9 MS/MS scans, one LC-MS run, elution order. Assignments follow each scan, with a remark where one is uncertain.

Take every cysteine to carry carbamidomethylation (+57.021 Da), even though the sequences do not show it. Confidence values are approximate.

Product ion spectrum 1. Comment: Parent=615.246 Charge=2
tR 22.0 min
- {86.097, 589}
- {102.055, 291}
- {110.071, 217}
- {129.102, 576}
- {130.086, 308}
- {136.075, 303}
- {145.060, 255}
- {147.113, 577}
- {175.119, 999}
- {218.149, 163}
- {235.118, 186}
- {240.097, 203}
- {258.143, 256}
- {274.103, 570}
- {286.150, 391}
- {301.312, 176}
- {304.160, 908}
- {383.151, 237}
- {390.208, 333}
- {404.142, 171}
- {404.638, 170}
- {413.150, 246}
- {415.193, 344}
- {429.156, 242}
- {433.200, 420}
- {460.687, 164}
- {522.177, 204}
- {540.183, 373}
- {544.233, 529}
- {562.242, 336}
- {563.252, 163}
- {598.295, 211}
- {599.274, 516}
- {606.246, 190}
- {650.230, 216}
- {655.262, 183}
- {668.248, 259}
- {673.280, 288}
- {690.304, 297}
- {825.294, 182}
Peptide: SGELEQEEER with an aluminium ion in place of three protons (+23.958 Da) (unlocalised) (0.90)
Fragment assignments:
| m/z | ion |
|---|---|
| 86.097 | immonium L/I |
| 102.055 | immonium E |
| 145.060 | b2 |
| 175.119 | y1 |
| 274.103 | b3 |
| 286.150 | y2-H2O |
| 304.160 | y2 |
| 413.150 | y6-H2O^2+ |
| 415.193 | y3-H2O |
| 433.200 | y3 |
| 522.177 | b5-H2O |
| 540.183 | b5 |
| 544.233 | y4-H2O |
| 562.242 | y4 |
| 606.246 | prec-H2O^2+ |
| 650.230 | b6-H2O |
| 668.248 | b6 |
| 673.280 | y5-NH3 |
| 690.304 | y5 |
| 825.294 | y6-H2O |

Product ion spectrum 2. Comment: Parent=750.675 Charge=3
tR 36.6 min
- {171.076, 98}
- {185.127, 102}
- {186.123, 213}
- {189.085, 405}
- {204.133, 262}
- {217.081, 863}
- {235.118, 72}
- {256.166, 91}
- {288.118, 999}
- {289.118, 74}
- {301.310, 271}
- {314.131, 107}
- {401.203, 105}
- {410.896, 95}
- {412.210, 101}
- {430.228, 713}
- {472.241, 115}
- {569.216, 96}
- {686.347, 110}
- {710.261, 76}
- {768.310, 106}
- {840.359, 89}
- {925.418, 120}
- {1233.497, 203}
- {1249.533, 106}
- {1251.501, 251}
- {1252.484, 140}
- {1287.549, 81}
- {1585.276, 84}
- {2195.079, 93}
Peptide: SEALAVDGAGKPGAEEAQDPEGK with an aluminium ion in place of three protons (+23.958 Da); the site is not settled (0.90)
Fragment assignments:
| m/z | ion |
|---|---|
| 185.127 | internal AL |
| 186.123 | y2-H2O |
| 189.085 | a2 |
| 204.133 | y2 |
| 217.081 | b2 |
| 256.166 | internal ALA |
| 288.118 | b3 |
| 401.203 | b4 |
| 430.228 | y4 |
| 472.241 | b5 |
| 569.216 | y5 |
| 768.310 | y7 |
| 840.359 | y17^2+ |
| 925.418 | y19^2+ |
| 1233.497 | y12-H2O |
| 1251.501 | y12 |

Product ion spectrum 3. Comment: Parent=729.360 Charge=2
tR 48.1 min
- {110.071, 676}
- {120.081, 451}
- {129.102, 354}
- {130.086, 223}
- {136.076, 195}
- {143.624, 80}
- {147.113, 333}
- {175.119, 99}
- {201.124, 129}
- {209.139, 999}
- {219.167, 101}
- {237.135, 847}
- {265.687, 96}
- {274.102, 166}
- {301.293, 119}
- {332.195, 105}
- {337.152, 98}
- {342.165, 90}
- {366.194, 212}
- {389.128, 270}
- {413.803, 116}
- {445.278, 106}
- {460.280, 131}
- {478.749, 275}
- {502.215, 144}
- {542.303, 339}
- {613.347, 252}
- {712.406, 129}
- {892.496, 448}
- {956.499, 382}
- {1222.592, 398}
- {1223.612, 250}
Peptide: SGEDLPM(+15.99)VAPGNVR (0.95)
Fragment assignments:
| m/z | ion |
|---|---|
| 175.119 | y1 |
| 274.102 | b3 |
| 389.128 | b4 |
| 478.749 | y9^2+ |
| 502.215 | b5 |
| 542.303 | y5 |
| 613.347 | y6 |
| 712.406 | y7 |
| 892.496 | y9-CH4SO |
| 956.499 | y9 |

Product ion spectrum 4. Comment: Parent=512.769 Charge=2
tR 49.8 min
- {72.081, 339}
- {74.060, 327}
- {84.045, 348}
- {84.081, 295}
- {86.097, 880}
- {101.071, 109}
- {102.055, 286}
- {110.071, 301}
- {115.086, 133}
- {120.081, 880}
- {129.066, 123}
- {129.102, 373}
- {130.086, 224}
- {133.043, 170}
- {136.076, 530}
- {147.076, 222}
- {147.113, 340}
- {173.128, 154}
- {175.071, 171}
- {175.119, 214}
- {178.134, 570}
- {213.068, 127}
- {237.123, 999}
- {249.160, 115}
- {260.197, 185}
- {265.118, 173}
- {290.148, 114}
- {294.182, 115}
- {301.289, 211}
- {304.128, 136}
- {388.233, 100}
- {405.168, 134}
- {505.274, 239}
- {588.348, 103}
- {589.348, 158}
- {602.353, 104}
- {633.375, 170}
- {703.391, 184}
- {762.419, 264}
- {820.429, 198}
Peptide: SSFTVQDLK (0.99)
Fragment assignments:
| m/z | ion |
|---|---|
| 72.081 | immonium V |
| 74.060 | immonium T |
| 84.045 | immonium Q-NH3 |
| 84.081 | immonium K-NH3 |
| 86.097 | immonium L/I |
| 101.071 | immonium Q |
| 120.081 | immonium F |
| 129.102 | y1-H2O |
| 130.086 | y1-NH3 |
| 147.076 | a2 |
| 147.113 | y1 |
| 175.071 | b2 |
| 260.197 | y2 |
| 304.128 | b3-H2O |
| 602.353 | y5 |
| 703.391 | y6 |

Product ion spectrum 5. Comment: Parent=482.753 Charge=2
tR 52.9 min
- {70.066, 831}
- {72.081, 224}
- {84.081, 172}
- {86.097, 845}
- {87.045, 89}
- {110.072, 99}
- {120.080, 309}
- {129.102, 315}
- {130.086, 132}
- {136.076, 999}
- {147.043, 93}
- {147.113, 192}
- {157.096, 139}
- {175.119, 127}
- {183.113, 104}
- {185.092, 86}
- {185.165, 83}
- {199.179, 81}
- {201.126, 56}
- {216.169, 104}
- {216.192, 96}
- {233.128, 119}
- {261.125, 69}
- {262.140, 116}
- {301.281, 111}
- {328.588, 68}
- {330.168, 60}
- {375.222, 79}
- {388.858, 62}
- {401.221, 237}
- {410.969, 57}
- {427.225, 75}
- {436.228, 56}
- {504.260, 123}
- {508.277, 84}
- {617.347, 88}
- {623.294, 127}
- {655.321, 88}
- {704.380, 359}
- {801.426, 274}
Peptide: YPSLELDK (0.99)
Fragment assignments:
| m/z | ion |
|---|---|
| 70.066 | immonium P |
| 84.081 | immonium K-NH3 |
| 86.097 | immonium L/I |
| 129.102 | y1-H2O |
| 130.086 | y1-NH3 |
| 136.076 | immonium Y |
| 147.113 | y1 |
| 157.096 | internal PS-CO |
| 185.092 | internal PS |
| 233.128 | a2 |
| 261.125 | b2 |
| 262.140 | y2 |
| 375.222 | y3 |
| 401.221 | y7^2+ |
| 504.260 | y4 |
| 617.347 | y5 |
| 704.380 | y6 |
| 801.426 | y7 |

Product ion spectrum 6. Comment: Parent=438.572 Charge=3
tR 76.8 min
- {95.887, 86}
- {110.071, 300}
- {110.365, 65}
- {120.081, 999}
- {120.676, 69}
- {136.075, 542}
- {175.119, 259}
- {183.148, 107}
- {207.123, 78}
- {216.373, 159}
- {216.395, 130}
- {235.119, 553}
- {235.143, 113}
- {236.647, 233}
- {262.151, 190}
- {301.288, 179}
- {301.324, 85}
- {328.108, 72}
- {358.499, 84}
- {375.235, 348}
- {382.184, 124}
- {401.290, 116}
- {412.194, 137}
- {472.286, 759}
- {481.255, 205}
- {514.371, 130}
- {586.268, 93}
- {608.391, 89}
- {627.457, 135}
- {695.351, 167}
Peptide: PHFVVDFPLSR (0.99)
Fragment assignments:
| m/z | ion |
|---|---|
| 110.071 | immonium H |
| 120.081 | immonium F |
| 175.119 | y1 |
| 207.123 | a2 |
| 235.119 | b2 |
| 236.647 | y4^2+ |
| 262.151 | y2 |
| 375.235 | y3 |
| 382.184 | b3 |
| 472.286 | y4 |
| 481.255 | b4 |
| 695.351 | b6 |

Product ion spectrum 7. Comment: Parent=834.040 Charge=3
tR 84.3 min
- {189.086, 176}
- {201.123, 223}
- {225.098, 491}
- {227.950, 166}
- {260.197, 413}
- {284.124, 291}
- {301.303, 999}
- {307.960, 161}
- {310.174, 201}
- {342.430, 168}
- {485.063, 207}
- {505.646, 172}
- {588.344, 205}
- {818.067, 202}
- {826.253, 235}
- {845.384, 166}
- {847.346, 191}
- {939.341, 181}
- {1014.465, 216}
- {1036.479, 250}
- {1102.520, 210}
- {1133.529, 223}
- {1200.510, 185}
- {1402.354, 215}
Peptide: HSGFEDELSEVLENQSSQAELK and an aluminium ion in place of three protons (+23.958 Da), position not fixed by the fragments (0.40)
Fragment assignments:
| m/z | ion |
|---|---|
| 225.098 | b2 |
| 260.197 | y2 |
| 588.344 | y5 |
| 826.253 | b7 |
| 939.341 | b8 |
| 1036.479 | y18^2+ |
| 1133.529 | y10 |

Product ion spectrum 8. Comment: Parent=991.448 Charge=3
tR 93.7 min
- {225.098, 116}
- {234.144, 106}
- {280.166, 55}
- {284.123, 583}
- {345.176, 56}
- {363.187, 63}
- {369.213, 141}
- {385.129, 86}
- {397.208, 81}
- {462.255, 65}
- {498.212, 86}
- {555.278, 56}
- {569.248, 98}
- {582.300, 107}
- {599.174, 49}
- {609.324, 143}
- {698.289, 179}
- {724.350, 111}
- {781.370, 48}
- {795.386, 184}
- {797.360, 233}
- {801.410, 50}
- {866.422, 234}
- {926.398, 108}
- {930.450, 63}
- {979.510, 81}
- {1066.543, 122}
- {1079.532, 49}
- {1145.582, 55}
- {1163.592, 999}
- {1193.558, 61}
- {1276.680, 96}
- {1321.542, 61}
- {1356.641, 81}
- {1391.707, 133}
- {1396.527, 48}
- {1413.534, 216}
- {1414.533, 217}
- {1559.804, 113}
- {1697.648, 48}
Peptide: SHCIAEVEND(-18.01)EM(+15.99)PADLPSLAADFVESK (0.65); SHCIAEVENDE(-18.01)M(+15.99)PADLPSLAADFVESK (0.20)
The fragments leave the site open.
Fragment assignments (best match):
| m/z | ion |
|---|---|
| 225.098 | b2 |
| 234.144 | y2 |
| 284.123 | internal PAD |
| 345.176 | y3-H2O |
| 363.187 | y3 |
| 369.213 | internal PSLA |
| 385.129 | b3 |
| 397.208 | internal PADL |
| 462.255 | y4 |
| 498.212 | b4 |
| 555.278 | internal PSLAAD |
| 569.248 | b5 |
| 582.300 | y11^2+ |
| 609.324 | y5 |
| 698.289 | b6 |
| 724.350 | y6 |
| 795.386 | y7 |
| 797.360 | b7 |
| 866.422 | y8 |
| 926.398 | b8 |
| 979.510 | y9 |
| 1066.543 | y10 |
| 1145.582 | y11-H2O |
| 1163.592 | y11 |
| 1276.680 | y12 |
| 1391.707 | y13 |
| 1396.527 | b12-NH3 |
| 1413.534 | b12 |
| 1414.533 | b12 iso1 |
| 1559.804 | y15 |

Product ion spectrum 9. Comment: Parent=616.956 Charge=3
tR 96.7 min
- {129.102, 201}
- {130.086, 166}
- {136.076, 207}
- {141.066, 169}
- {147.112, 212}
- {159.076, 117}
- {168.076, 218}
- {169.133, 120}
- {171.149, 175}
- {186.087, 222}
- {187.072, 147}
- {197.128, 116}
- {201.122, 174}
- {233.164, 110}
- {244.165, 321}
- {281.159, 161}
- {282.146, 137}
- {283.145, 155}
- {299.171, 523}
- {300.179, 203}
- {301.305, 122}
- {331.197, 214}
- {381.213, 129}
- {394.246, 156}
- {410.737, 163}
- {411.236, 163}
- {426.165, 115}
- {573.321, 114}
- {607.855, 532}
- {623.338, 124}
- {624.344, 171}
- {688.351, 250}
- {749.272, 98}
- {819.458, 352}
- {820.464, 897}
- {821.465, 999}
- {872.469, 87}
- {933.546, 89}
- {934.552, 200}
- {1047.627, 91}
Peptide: ADLFYDVEALDLESPK with an aluminium ion in place of three protons (+23.958 Da) (unlocalised) (0.90)
Fragment assignments:
| m/z | ion |
|---|---|
| 129.102 | y1-H2O |
| 130.086 | y1-NH3 |
| 136.076 | immonium Y |
| 147.112 | y1 |
| 159.076 | a2 |
| 187.072 | b2 |
| 244.165 | y2 |
| 282.146 | b3-H2O |
| 331.197 | y3 |
| 573.321 | y5 |
| 688.351 | y6 |
| 749.272 | b6 |
| 872.469 | y8 |

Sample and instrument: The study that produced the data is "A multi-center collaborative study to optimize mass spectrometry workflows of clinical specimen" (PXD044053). In terms of species, the sample is from Homo sapiens. Cleavage enzyme: trypsin. The experiment used HCD for fragmentation.